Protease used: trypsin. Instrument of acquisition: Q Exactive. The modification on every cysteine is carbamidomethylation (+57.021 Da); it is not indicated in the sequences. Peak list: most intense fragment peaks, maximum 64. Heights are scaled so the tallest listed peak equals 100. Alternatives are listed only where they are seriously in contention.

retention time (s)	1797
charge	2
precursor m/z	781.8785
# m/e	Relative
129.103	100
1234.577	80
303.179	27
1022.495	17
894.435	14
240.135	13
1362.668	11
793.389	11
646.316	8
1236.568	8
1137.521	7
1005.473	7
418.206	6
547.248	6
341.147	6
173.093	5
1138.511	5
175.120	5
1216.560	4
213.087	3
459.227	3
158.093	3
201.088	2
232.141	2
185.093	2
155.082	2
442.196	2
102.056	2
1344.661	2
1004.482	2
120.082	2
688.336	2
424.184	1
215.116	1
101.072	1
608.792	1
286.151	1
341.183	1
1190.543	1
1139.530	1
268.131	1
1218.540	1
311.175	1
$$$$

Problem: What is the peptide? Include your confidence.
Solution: AEKPDQTFVEDAGR, probability 99%

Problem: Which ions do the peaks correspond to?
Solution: 101.072 [immonium Q], 102.056 [immonium E], 120.082 [immonium F], 158.093 [y1-NH3+], 173.093 [a2+], 175.120 [y1+], 185.093 [internal PD-CO], 201.088 [b2+], 213.087 [internal PD], 215.116 [y2-NH3+], 232.141 [y2+], 286.151 [y3-NH3+], 303.179 [y3+], 311.175 [b3-H2O+], 341.147 [internal PDQ], 341.183 [internal KPD], 418.206 [y4+], 442.196 [internal PDQT], 459.227 [b8++], 547.248 [y5+], 608.792 [y11-H2O++], 646.316 [y6+], 688.336 [internal PDQTFV], 793.389 [y7+], 894.435 [y8+], 1004.482 [y9-H2O+], 1005.473 [y9-NH3+], 1022.495 [y9+], 1137.521 [y10+], 1216.560 [y11-H2O+], 1234.577 [y11+], 1344.661 [y12-H2O+], 1362.668 [y12+]